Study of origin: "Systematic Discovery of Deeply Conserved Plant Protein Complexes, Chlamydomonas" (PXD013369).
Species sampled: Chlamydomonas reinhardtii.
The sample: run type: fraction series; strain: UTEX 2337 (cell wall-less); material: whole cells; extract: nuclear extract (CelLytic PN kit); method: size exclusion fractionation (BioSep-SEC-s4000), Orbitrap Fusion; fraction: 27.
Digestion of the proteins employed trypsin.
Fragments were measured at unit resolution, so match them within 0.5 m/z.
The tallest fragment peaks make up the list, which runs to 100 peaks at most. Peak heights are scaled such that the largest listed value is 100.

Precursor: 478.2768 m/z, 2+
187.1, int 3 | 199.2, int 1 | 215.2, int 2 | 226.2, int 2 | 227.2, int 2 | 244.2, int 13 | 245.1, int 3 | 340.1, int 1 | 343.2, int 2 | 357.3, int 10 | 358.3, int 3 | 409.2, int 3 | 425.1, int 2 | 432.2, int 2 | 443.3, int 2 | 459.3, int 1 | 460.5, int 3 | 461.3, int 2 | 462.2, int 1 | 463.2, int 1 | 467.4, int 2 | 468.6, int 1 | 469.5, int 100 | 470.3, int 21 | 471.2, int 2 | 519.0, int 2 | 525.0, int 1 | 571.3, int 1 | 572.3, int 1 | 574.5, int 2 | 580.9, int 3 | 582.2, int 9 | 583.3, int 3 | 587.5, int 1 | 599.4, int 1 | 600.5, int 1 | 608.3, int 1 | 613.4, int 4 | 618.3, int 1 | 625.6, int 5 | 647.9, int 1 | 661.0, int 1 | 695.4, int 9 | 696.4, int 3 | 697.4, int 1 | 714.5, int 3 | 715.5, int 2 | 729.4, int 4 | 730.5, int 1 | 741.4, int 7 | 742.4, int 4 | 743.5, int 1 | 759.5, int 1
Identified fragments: 244.2 [y(2)], 714.5 [y(6)], 582.2 [b(5)-17], 695.4 [b(6)-17], 357.3 [y(3) or b(3)], 469.5 [p-18(2+)], 583.3 [b(5)-17+i], 715.5 [y(6)+i]
Top hit: QLDELLPK
How sure: firm, 99%
Modified residues: none
Precursor mass error: +0.5 ppm
Intensity explained: 57%
Bond coverage: 2 of 7
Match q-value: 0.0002
Organism: Chlamydomonas reinhardtii
Measured neutral mass: 954.539 Da
Stretches of unproven order: Q1-L2, D3-L6, P7-K8